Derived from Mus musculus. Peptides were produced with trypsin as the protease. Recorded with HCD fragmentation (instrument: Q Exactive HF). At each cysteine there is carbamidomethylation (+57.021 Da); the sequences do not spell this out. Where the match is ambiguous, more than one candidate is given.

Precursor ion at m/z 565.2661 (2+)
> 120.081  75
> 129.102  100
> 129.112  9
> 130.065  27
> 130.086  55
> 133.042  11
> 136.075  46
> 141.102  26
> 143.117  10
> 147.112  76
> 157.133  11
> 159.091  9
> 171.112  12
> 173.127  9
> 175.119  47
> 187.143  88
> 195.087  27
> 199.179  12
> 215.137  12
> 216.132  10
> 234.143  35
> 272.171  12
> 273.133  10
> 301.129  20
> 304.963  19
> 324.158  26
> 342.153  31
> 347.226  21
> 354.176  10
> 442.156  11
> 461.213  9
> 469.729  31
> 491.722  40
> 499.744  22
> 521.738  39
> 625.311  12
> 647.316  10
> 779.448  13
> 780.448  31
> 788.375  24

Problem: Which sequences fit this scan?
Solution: FGHYYDLSK (99%)

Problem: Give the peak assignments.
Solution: 147.11 [y1], 234.14 [y2], 347.23 [y3], 625.31 [y5], 788.38 [y6], 342.15 [b3], 129.10 [y1-H2O], 130.09 [y1-NH3], 216.13 [y2-H2O], 442.16 [int. YYD], 120.08 [imm F], 136.08 [imm Y]

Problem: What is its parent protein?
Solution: Elongator complex protein 4 (Elp4, Q9ER73), residues 178 to 186.

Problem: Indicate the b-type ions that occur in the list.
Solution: b3.

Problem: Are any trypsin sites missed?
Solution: Zero.